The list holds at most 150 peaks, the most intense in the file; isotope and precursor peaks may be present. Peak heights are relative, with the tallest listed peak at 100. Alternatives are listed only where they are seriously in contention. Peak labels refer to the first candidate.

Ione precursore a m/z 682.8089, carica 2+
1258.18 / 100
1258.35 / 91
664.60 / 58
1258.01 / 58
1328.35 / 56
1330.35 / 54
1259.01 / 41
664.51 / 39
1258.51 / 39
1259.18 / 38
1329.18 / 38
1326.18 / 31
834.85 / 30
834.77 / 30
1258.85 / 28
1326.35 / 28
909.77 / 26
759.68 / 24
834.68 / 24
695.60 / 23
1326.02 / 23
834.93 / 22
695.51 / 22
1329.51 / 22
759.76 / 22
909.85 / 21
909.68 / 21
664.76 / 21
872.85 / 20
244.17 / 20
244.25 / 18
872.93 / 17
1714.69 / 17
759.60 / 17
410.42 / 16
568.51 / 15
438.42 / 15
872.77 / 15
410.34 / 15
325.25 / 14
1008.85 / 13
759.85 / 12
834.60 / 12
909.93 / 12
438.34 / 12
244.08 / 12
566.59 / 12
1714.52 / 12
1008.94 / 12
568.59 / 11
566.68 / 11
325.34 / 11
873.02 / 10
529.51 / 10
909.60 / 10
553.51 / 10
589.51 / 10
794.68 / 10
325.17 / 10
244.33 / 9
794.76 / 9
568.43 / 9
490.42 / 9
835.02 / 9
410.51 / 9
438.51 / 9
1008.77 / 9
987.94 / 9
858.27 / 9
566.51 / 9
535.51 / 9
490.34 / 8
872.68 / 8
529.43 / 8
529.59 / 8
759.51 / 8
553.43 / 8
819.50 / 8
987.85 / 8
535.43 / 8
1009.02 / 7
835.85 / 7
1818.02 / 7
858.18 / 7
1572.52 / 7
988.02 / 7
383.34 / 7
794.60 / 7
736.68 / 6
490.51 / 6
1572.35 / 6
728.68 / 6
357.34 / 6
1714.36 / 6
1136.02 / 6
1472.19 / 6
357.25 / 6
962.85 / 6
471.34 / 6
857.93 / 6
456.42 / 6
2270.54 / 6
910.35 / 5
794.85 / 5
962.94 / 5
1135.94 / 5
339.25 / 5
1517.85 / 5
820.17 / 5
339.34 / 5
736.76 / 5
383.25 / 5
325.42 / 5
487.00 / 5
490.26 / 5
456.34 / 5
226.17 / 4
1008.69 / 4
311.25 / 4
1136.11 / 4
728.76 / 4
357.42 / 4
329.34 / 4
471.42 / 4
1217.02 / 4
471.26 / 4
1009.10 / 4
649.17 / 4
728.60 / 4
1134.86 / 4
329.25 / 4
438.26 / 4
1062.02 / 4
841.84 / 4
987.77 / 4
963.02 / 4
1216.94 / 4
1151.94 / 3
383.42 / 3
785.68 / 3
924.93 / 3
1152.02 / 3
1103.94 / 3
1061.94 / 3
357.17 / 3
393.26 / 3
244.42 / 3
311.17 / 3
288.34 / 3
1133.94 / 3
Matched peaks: 695.60 [y6]; 794.68 [y7]; 909.77 [y8]; 1008.85 [y9]; 244.17 [b2]; 357.34 [b3]; 456.42 [b4]; 785.68 [b7]; 872.85 [b8]; 438.42 [b4-H2O]; 553.51 [b5-H2O]; 329.34 [a3]
Best match: ENIVDVDSC[Carbamidomethyl]ASR (45%)
Measured neutral mass: 1363.603 Da

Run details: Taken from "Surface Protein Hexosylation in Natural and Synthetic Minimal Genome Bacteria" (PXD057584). The study's record names Mycoplasmoides genitalium G37 and Mycoplasma mycoides subsp. capri str. GM12. The study tests whether the surface protein hexosylation system, which uses hexoses cleaved from exogenous oligosaccharides, is conserved in minimal-genome mycoplasmas, including the synthetic minimal bacterium JCVI-Syn3A. Membrane-enriched proteins were digested and analysed by LC-MS/MS to find hexosylated peptides and sites. Recorded for this sample: strain: JCVI-Syn3A; material: membrane-enriched cell fraction; genotype: synthetic minimal genome; medium: SP4 medium with 3 mg/mL maltose; time: stationary phase; extract: trypsin/Lys-C digest, C18 cleanup. Proteins were cut into peptides with trypsin. Run on LTQ Orbitrap Velos Pro. Expect fragment mass errors of up to 0.5 m/z.